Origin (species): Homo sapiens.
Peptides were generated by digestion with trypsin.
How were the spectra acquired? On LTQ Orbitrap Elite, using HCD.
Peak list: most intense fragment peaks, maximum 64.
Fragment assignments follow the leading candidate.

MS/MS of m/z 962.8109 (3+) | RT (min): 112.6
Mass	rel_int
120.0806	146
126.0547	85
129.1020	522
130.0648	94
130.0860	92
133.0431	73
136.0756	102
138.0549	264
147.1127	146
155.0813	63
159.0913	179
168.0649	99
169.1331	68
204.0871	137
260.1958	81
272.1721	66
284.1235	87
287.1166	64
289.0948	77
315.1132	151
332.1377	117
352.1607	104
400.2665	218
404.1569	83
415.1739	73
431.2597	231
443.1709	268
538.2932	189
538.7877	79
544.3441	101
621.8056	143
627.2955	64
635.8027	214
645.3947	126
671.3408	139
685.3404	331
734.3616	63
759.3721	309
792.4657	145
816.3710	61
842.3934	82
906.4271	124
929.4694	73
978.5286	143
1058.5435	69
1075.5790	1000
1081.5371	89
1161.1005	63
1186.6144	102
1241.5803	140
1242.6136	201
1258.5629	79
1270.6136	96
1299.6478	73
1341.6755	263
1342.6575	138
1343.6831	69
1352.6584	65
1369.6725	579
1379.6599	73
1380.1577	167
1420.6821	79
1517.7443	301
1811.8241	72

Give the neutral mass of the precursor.
By the relation M = (m/z − 1.00728) × 3, M is 2885.411 Da.

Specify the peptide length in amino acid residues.
24 amino acid residues.

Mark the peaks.
y1 = 147.1127 | y2 = 260.1958 | y4 = 431.2597 | y5 = 544.3441 | y6 = 645.3947 | y7 = 792.4657 | y9 = 978.5286 | y10 = 1075.5790 | y10++ = 538.2932 | y13 = 1420.6821 | y14 = 1517.7443 | y14++ = 759.3721 | y22++ = 1299.6478 | y23++ = 1379.6599 | b3 = 404.1569 | b9 = 1270.6136 | b9++ = 635.8027 | b10 = 1369.6725 | b10++ = 685.3404 | b13++ = 842.3934 | b14 = 1811.8241 | b14++ = 906.4271 | y1-H2O = 129.1020 | y1-NH3 = 130.0860 | y10-NH3 = 1058.5435 | y11-NH3 = 1186.6144 | b9-NH3++ = 627.2955 | b10-NH3 = 1352.6584 | a9 = 1242.6136 | a10 = 1341.6755 | internal PG = 155.0813 | internal PGE = 284.1235 | internal C[Carbamidomethyl]Q = 289.0948 | internal PGC[Carbamidomethyl] = 315.1132 | internal PGC[Carbamidomethyl]Q = 443.1709 | imm. F = 120.0806 | imm. C(cam) = 133.0431 | imm. Y = 136.0756 | imm. W = 159.0913 | y23++ isotope = 1380.1577

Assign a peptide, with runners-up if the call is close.
KC[Carbamidomethyl]DYWIRTFVPGC[Carbamidomethyl]QPGEFTLGNIK
Match probability: 99%

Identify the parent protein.
Neutrophil gelatinase-associated lipocalin (LCN2, P80188), residues 95 to 118.